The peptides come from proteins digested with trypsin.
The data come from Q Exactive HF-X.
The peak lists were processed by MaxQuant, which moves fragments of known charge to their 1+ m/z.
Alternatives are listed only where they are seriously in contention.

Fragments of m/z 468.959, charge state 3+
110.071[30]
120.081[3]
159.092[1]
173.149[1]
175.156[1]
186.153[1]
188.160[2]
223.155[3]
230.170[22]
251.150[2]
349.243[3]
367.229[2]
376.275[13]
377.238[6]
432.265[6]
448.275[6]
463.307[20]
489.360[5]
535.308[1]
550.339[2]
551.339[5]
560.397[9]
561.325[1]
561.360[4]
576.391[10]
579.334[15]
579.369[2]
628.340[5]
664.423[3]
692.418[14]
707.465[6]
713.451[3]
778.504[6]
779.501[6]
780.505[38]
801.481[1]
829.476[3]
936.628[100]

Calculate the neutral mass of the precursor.
Applying (m/z − 1.00728) × 3 yields 1403.855 Da.

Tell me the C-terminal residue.
K = lysine.

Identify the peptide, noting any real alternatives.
{"[TMT6plex]-TTFLHISK[TMT6plex]": 0.99}

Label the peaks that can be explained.
376.28: y1
463.31: y2
576.39: y3
713.45: y4
432.27: b2
579.33: b3
692.42: b4
829.48: b5
223.16: y2-18^2
561.33: b3-18
551.34: a3
664.42: a4
801.48: a5
110.07: imm(H)
120.08: imm(F)
230.17: intact tag